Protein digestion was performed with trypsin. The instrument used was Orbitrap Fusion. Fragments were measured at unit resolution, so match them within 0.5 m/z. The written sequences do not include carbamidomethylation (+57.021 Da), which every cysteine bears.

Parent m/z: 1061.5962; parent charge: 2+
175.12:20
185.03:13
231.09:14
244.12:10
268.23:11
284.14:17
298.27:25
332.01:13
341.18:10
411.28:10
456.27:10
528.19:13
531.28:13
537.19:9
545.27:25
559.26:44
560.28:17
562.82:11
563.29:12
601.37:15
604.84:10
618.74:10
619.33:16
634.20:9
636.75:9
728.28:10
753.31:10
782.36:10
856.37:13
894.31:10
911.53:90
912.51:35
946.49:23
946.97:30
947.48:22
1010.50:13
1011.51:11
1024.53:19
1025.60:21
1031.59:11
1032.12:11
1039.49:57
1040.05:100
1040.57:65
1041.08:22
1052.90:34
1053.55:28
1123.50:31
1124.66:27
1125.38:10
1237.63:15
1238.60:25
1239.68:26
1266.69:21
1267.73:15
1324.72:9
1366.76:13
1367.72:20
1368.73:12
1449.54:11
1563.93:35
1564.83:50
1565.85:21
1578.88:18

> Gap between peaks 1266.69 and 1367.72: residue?
A residue mass of 101.05, that of threonine (T), matches the observed gap of 101.03.

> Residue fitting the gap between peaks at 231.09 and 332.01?
The difference is 100.92, which corresponds to threonine (T), residue mass 101.05.

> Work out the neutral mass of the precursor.
2121.178 Da [(m/z − 1.00728) × 2].

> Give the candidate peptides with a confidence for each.
1. TETARPVTPLGILVEQLER (99%)

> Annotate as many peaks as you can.
ion	m/z
y1	175.12
b2	231.09
b3	332.01
a5	531.28
y4	545.27
b5	559.26
b5 isotope	560.28
y14++	782.36
b8	856.37
y17++	946.97
p-H2O++	1052.90
b11	1123.50
b11 isotope	1124.66
y11	1266.69
y11 isotope	1267.73
y12	1367.72
y12 isotope	1368.73
y14	1563.93

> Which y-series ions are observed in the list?
y1, y4, y11, y12, y14 and y17.

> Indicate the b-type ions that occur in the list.
b2, b3, b5, b8 and b11.